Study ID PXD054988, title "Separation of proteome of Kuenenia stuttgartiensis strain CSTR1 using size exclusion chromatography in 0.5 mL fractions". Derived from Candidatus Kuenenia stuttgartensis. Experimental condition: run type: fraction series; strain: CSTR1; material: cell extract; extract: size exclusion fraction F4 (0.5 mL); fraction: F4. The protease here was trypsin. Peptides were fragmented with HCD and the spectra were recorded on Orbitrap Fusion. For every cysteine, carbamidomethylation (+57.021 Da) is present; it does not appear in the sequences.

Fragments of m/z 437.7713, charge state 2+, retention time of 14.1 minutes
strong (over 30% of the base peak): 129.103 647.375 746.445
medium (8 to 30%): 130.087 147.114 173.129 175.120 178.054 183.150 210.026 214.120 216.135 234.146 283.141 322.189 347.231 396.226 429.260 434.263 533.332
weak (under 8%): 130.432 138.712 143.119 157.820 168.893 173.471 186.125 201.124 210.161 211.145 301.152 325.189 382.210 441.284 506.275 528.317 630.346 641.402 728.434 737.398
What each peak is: {"y1": 147.114, "y2": 234.146, "y3": 347.231, "y4": 434.263, "y5": 533.332, "y6": 647.375, "y7": 746.445, "b4": 441.284, "b5": 528.317, "b6": 641.402, "b7": 728.434, "y1-H2O": 129.103, "y1-NH3": 130.087, "y2-H2O": 216.135, "y6-NH3": 630.346, "b2-H2O": 210.161, "b2-NH3": 211.145, "b3-NH3": 325.189, "parent-NH3(2+)": 429.260, "internal SL-CO": 173.129, "internal VN-CO": 186.125, "internal SL": 201.124, "internal VN": 214.120, "internal NVS-H2O": 283.141, "internal NVS": 301.152}
Hits:
1) KVNVSLSK: almost certain, 99%
Monoisotopic mass: 873.5284 Da
Cleavages seen: 7 of 7
Organism: Kuenenia stuttgartiensis
Observed mass: 873.528 Da
Cleavage: one end was not made by the enzyme
Order not shown by the fragments: none